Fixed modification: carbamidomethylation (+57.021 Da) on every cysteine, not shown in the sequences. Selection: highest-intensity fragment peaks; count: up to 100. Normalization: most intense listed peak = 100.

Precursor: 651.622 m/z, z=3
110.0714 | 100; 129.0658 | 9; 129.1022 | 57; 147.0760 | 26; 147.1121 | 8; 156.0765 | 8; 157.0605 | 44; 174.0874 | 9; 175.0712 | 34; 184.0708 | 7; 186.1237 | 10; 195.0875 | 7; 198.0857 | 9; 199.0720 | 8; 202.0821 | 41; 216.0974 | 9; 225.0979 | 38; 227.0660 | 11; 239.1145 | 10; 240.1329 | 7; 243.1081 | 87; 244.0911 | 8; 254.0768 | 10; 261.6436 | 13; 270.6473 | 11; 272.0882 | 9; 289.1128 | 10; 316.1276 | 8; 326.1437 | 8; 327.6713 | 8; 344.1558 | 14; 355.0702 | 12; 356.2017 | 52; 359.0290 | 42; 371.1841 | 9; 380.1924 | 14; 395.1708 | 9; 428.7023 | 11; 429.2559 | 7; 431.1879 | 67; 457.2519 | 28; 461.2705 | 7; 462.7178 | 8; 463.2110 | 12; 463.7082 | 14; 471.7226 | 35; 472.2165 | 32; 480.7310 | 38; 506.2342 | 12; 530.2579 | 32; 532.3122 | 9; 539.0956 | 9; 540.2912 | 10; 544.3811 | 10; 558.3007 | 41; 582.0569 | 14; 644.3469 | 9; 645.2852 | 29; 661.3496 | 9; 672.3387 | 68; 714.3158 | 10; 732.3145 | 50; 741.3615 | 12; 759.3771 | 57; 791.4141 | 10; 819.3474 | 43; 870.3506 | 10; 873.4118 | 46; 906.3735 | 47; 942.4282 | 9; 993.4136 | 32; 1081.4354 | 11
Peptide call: RAQTTNSNSSSSSDVSTHS
Match probability: 0.99
Modifications: none; Formula: C73H121N27O36; Theoretical neutral mass: 1951.8468 Da; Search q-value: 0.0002; Protein match: CLIP-associating protein 1 (CLASP1, Q7Z460); Organism: Homo sapiens; Observed mass: 1951.844 Da
Peak labels: 110.0714 [imm H], 243.1081 [y2+], 672.3387 [b6+], 431.1879 [y4+], 759.3771 [b7+], 356.2017 [b3+], 732.3145 [y7+], 906.3735 [y9+], 873.4118 [b8+], 157.0605 [internal SS-H2O], 819.3474 [y8+], 558.3007 [b5+], 202.0821 [internal NS], 225.0979 [y2-H2O+], 480.7310 [b9++], 471.7226 [b9-H2O++], 175.0712 [internal SS], 530.2579 [y5+], 472.2165 [b9-NH3++], 993.4136 [y10+], 645.2852 [y6+], 457.2519 [b4+], 147.0760 [internal SS-CO], 380.1924 [b7++], 344.1558 [y3+], 741.3615 [b7-H2O+], 270.6473 [b5-H2O++], 428.7023 [b8-NH3++], 289.1128 [internal SNS], 540.2912 [b5-H2O+], 239.1145 [internal TH], 714.3158 [y7-H2O+], 644.3469 [a6+], 174.0874 [internal NS-CO], 942.4282 [b9-H2O+], 371.1841 [b7-H2O++], 216.0974 [y4++], 327.6713 [b6-H2O++], 326.1437 [y3-H2O+], 316.1276 [internal NSN], 429.2559 [a4+], 184.0708 [internal NS-H2O]

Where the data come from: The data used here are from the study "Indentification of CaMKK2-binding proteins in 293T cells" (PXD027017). Sampled organism(s): Homo sapiens. Affinity pull-down of Flag-tagged CaMKK2 from 293T cells under cystine starvation to identify CaMKK2-binding proteins. Flag-CaMKK2 immunoprecipitate is compared with an empty vector Flag control. Experimental condition: strain: HEK293T; material: cells; genotype: Flag empty vector; treatment: pull-down control (Flag empty vector); extract: anti-Flag immunoprecipitate. The protease here was trypsin. MS/MS on Q Exactive, fragmentation by HCD.